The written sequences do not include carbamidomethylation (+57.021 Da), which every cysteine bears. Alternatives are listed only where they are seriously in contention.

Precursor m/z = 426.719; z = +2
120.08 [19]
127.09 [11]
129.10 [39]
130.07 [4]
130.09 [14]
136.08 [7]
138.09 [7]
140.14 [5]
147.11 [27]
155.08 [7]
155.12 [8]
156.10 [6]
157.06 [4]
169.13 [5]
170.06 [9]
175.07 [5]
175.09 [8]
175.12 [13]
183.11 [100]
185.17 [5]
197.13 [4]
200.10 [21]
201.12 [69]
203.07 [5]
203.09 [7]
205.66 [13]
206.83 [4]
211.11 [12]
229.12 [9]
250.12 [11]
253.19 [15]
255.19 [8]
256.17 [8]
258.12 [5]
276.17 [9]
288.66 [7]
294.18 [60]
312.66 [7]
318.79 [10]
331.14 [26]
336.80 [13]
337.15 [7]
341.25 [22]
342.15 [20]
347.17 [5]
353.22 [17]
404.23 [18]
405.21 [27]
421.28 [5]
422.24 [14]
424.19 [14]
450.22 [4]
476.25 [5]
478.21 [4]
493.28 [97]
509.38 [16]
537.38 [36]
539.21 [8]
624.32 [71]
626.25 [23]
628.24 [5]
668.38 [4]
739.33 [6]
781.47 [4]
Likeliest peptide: EVMAQFK (99%)
Chemical formula: C38H61N9O11S
Calculated mass: 851.4211 Da
Protein's organism: Homo sapiens
Precursor neutral mass: 851.423 Da
Peaks accounted for: y4 at 493.28, y5 at 624.32, a2 at 201.12, y2 at 294.18, y1-18 at 129.10, y3-17 at 405.21, y1 at 147.11, int(MAQ) at 331.14, int(AQ) at 200.10, b3-18 at 342.15, Imm-F at 120.08, y3-18 at 404.23, y1-17 at 130.09, y3 at 422.24, b2-18 at 211.11, b2 at 229.12, y2-18 at 276.17, int(MA-28) at 175.09, y5^2+ at 312.66, int(MA) at 203.09, y4-17 at 476.25, int(AQF) at 347.17, int(MAQF) at 478.21

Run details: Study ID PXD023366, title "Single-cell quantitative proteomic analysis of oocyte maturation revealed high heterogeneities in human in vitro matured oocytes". The analysed material came from Homo sapiens. Single oocytes lysed in RapiGest, reduced with DTT, alkylated with iodoacetamide, digested with trypsin, desalted on StageTips; label-free LC-MS/MS on a Q Exactive HF. Sample conditions: material: oocyte (single cell); time: germinal vesicle stage; treatment: none (immature). The sample was digested using trypsin. Instrument used: Q Exactive HF. Fragmentation used: HCD.